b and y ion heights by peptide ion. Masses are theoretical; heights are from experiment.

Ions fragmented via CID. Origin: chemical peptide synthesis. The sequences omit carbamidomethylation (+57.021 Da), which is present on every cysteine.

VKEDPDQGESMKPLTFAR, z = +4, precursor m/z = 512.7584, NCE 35
228.171 3 b(2)+
246.156 1 y(2)+
342.664 7 b(6)++
350.864 4 y(9)+++
352.708 2 y(6)++
393.224 4 y(3)+
393.878 2 y(10)+++
406.693 14 b(7)++
412.885 2 y(11)+++
416.756 2 y(7)++
435.204 5 b(8)++
455.571 10 y(12)+++
472.240 6 b(4)+
481.226 2 b(13)+++
482.276 7 y(8)++
494.272 6 y(4)+
499.725 20 b(9)++
525.792 20 y(9)++
526.264 25 y(14)+++
543.241 2 b(10)++
552.603 1 b(15)+++
564.607 3 y(15)+++
590.313 13 y(10)++
601.626 3 b(16)+++
607.621 4 y(16)+++
608.761 100 b(11)++
618.824 43 y(11)++
650.319 6 y(17)+++
682.853 9 y(12)++
684.320 10 b(6)+
704.409 3 y(6)+
812.378 3 b(7)+

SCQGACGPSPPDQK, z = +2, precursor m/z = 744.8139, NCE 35
248.070 3 b(2)+
275.171 9 y(2)+
376.129 3 b(3)+
390.198 2 y(3)+
433.150 2 b(4)+
487.251 10 y(4)+
504.187 7 b(5)+
584.304 100 y(5)+
621.283 20 y(12)++
664.218 9 b(6)+
671.336 2 y(6)+
701.298 3 y(13)++
721.239 6 b(7)+
768.389 13 y(7)+
825.410 34 y(8)+
905.324 50 b(9)+
985.441 29 y(9)+
1002.377 3 b(10)+
1056.478 7 y(10)+
1099.430 1 b(11)+
1113.499 20 y(11)+
1214.457 25 b(12)+
1241.558 6 y(12)+
1342.515 6 b(13)+

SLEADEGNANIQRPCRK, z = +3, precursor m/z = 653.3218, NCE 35
201.123 5 b(2)+
330.166 3 b(3)+
401.203 2 b(4)+
422.732 1 y(6)++
479.274 1 y(7)++
516.230 3 b(5)+
536.296 5 y(8)++
560.297 2 y(4)+
571.814 4 y(9)++
628.836 3 y(10)++
645.273 5 b(6)+
657.346 3 y(11)++
721.868 23 y(12)++
779.381 39 y(13)++
814.900 65 y(14)++
816.337 16 b(8)+
879.421 100 y(15)++

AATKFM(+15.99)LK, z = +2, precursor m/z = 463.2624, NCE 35
143.081 4 b(2)+
147.113 6 y(1)+
244.129 6 b(3)+
260.197 4 y(2)+
341.701 6 y(5)++
372.224 2 b(4)+
392.225 100 y(6)++
407.232 8 y(3)+
427.744 29 y(7)++
554.301 57 y(4)+
666.328 4 b(6)+
682.396 20 y(5)+
779.412 12 b(7)+
783.443 27 y(6)+

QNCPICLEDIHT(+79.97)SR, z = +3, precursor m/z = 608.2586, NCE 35
243.109 5 b(2)+
262.151 9 y(2)+
290.616 4 y(4)++
347.158 12 y(5)++
403.139 5 b(3)+
404.671 11 y(6)++
443.165 6 y(3)+
469.192 9 y(7)++
500.192 5 b(4)+
525.734 9 y(8)++
580.224 32 y(4)+
613.276 3 b(5)+
662.292 20 y(10)++
690.805 3 b(11)++
693.308 3 y(5)+
710.818 100 y(11)++
773.307 6 b(6)+
781.312 5 b(12)++
790.833 18 y(12)++
808.335 7 y(6)+
824.828 4 b(13)++
847.855 2 y(13)++
937.378 3 y(7)+
1050.462 5 y(8)+
1130.460 1 b(9)+

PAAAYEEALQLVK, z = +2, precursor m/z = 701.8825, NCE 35
240.134 27 b(3)+
246.181 7 y(2)+
311.171 29 b(4)+
359.265 17 y(3)+
474.235 36 b(5)+
487.324 39 y(4)+
546.800 1 y(9)++
600.408 31 y(5)+
603.277 30 b(6)+
617.838 4 y(11)++
653.356 2 y(12)++
671.445 35 y(6)+
732.320 18 b(7)+
800.488 58 y(7)+
803.357 28 b(8)+
916.441 35 b(9)+
929.530 100 y(8)+
1044.500 36 b(10)+
1092.594 98 y(9)+
1157.584 26 b(11)+
1163.631 47 y(10)+
1234.668 56 y(11)+
1256.652 49 b(12)+
1305.705 8 y(12)+

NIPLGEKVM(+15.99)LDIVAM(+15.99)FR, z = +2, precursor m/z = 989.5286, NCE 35
469.223 1 y(3)+
540.260 5 y(4)+
624.335 4 b(6)+
639.328 4 y(5)+
677.865 1 y(11)++
752.430 10 b(7)+
770.897 4 y(13)++
827.439 1 y(14)++
851.499 6 b(8)+
867.439 8 y(7)+
875.965 100 y(15)++
902.473 2 b(16)++
932.507 5 y(16)++
980.523 27 y(8)+
1111.618 2 b(10)+
1127.559 7 y(9)+
1226.627 14 y(10)+
1339.729 1 b(12)+
1354.722 4 y(11)+
1438.797 2 b(13)+
1509.834 2 b(14)+
1540.786 3 y(13)+
1653.870 1 y(14)+
1750.923 3 y(15)+

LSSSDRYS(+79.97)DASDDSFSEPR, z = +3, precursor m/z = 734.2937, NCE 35
244.627 2 y(4)++
272.172 49 y(2)+
318.161 4 y(5)++
361.677 3 y(6)++
375.187 3 b(4)+
401.214 20 y(3)+
405.193 2 b(7)++
419.190 3 y(7)++
476.704 6 y(8)++
488.246 83 y(4)+
488.692 20 b(8)++
490.214 6 b(5)+
520.220 5 y(9)++
546.206 6 b(9)++
555.739 4 y(10)++
581.724 11 b(10)++
613.252 4 y(11)++
625.240 12 b(11)++
635.315 65 y(5)+
646.315 7 b(6)+
682.754 40 b(12)++
696.751 17 y(12)++
722.347 100 y(6)+
778.283 2 y(13)++
783.783 28 b(14)++
809.379 13 b(7)+
837.374 22 y(7)+
856.333 1 y(14)++
857.317 18 b(15)++
913.847 4 y(15)++
952.401 38 y(8)+
957.363 14 y(16)++
965.355 26 b(17)++
976.377 3 b(8)+
1000.879 58 y(17)++
1039.433 20 y(9)+
1044.395 16 y(18)++
1091.404 5 b(9)+
1110.470 4 y(10)+
1162.441 10 b(10)+
1225.497 2 y(11)+
1364.500 2 b(12)+

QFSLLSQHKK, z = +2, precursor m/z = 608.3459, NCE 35
275.208 17 y(2)+
276.134 34 b(2)+
314.182 3 y(5)++
363.166 9 b(3)+
370.724 4 y(6)++
412.267 19 y(3)+
427.266 6 y(7)++
470.782 21 y(8)++
471.246 21 b(8)++
476.250 19 b(4)+
535.293 68 b(9)++
540.325 28 y(4)+
544.317 100 y(9)++
589.334 26 b(5)+
627.357 83 y(5)+
676.366 8 b(6)+
740.441 54 y(6)+
804.425 8 b(7)+
853.525 22 y(7)+
940.557 79 y(8)+
941.484 74 b(8)+
1069.579 34 b(9)+
1087.626 20 y(9)+

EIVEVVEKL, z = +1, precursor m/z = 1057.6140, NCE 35
342.202 12 b(3)+
389.239 5 y(3)+
471.245 43 b(4)+
488.308 23 y(4)+
570.313 100 b(5)+
587.376 22 y(5)+
669.382 68 b(6)+
716.419 14 y(6)+
798.424 57 b(7)+
815.487 17 y(7)+
926.519 25 b(8)+
928.571 7 y(8)+

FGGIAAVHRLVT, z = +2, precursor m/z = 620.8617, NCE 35
205.097 2 b(2)+
262.119 6 b(3)+
332.218 2 y(3)+
362.727 1 y(6)++
375.203 3 b(4)+
398.245 1 y(7)++
433.764 6 y(8)++
446.240 5 b(5)+
455.256 12 b(9)++
488.319 13 y(4)+
490.306 5 y(9)++
511.798 65 b(10)++
517.277 8 b(6)+
518.817 9 y(10)++
547.327 40 y(11)++
561.333 100 b(11)++
625.378 3 y(5)+
724.446 19 y(6)+
753.404 10 b(8)+
795.484 22 y(7)+
866.521 28 y(8)+
909.505 4 b(9)+
1022.589 2 b(10)+
1121.658 2 b(11)+